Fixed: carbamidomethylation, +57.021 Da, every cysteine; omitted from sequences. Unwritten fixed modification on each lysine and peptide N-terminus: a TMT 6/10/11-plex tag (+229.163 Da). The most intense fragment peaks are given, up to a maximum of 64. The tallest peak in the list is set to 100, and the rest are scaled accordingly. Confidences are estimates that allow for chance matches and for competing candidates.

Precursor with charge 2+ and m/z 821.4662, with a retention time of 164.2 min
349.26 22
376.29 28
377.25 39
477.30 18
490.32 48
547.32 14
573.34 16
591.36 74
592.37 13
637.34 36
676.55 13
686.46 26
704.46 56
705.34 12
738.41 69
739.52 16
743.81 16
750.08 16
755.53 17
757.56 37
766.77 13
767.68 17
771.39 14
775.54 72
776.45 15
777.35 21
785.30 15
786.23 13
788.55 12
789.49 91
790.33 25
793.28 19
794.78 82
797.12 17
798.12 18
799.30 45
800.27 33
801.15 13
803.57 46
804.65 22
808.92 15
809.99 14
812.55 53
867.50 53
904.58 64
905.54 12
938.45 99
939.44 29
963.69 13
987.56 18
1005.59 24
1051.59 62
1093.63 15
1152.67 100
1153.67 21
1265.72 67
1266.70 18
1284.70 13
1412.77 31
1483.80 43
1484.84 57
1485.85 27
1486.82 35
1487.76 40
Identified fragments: a1 = 349.26 | y1 = 376.29 | b1 = 377.25 | y2 = 477.30 | b2 = 490.32 | b3-H2O = 573.34 | b3 = 591.36 | b3 13C = 592.37 | y3 = 637.34 | a4 = 676.55 | b4-H2O = 686.46 | b4 = 704.46 | b4 13C = 705.34 | y4 = 738.41 | y4 13C = 739.52 | b5 = 775.54 | b5 13C = 776.45 | parent-H2O 2+ = 812.55 | y5 = 867.50 | b6 = 904.58 | b6 13C = 905.54 | y6 = 938.45 | y6 13C = 939.44 | b7-H2O = 987.56 | b7 = 1005.59 | y7 = 1051.59 | y8 = 1152.67 | y8 13C = 1153.67 | y9 = 1265.72 | b9 = 1266.70
Candidate: FLTLAETCTK (very high)
Elemental formula: C68[13C]8H126N14[15N]2O21S; Precursor error: -2.1 ppm; Matched intensity: 56%; Bond coverage: 9 of 9; Species: Mus musculus; Precursor neutral mass: 1640.918 Da

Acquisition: The biological source of the sample is Mus musculus. Enzymatic digestion was performed using trypsin. Tandem mass spectra were obtained on Orbitrap Fusion Lumos by means of CID fragmentation. The fragment scans are low resolution (about ±0.5 m/z).